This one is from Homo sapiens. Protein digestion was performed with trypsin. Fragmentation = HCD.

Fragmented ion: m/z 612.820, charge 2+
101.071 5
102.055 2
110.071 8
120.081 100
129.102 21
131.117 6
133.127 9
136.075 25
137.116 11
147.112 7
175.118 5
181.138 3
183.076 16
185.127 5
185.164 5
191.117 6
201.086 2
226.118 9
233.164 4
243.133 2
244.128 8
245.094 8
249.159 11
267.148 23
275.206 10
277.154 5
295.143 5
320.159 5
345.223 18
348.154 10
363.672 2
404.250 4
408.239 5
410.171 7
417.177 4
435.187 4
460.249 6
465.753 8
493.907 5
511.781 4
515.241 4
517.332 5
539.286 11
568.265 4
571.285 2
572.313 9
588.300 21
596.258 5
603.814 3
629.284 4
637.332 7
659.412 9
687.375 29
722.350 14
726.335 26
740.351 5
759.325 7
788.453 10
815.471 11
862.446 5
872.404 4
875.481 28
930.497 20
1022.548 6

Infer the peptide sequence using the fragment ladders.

The precursor at m/z 612.820 with charge 2+ has a neutral mass of 1223.625 Da.

y ions: C-terminus first, starting mass water plus a proton (19.018):
y1 175.118: +156.100 = R
y3 345.223: +170.105 = a gap, perhaps A + V, or G + L/I
y4 460.249: +115.026 = D
y6 687.375: +227.126 = a gap, perhaps A + R, or L/I + N, or Q + V
y7 815.471: +128.096 = K
y8 930.497: +115.026 = D
Last y ion to whole peptide (MH+): 294.14 = possibly F + F

b ladder (N-terminus first), start = proton (1.007):
b2 295.143: +294.136 = possibly F + F
b3 410.171: +115.028 = D
b5 637.332: +227.161 = a gap, perhaps K + V

b 637.332 plus y 687.375 differs from the neutral mass plus two protons by 99.07 = V
b 637.332 plus y 460.249 differs from the neutral mass plus two protons by 128.06 = Q

Partial sequence: [294.136]DKVQD[170.105]R.

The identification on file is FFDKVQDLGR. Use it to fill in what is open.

Gap 294.136 -> FF (294.137)
Gap 170.105 -> LG (170.106)
Total: 1223.630 Da calculated, 1223.625 Da from the precursor.

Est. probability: 0.99
Matched peaks: y1 +R = 175.118, y3 +LG = 345.223, y4 +D = 460.249, y6 +VQ = 687.375, y7 +K = 815.471, y7^2 = 408.239, y8 +D = 930.497, y8^2 = 465.753, y9^2 +F = 539.286, b2 +FF = 295.143, b3 +D = 410.171, b5 +KV = 637.332, y5-NH3 = 571.285, a2 = 267.148, prec-H2O^2 = 603.814, int. DK = 244.128, imm. Q = 101.071, imm. F = 120.081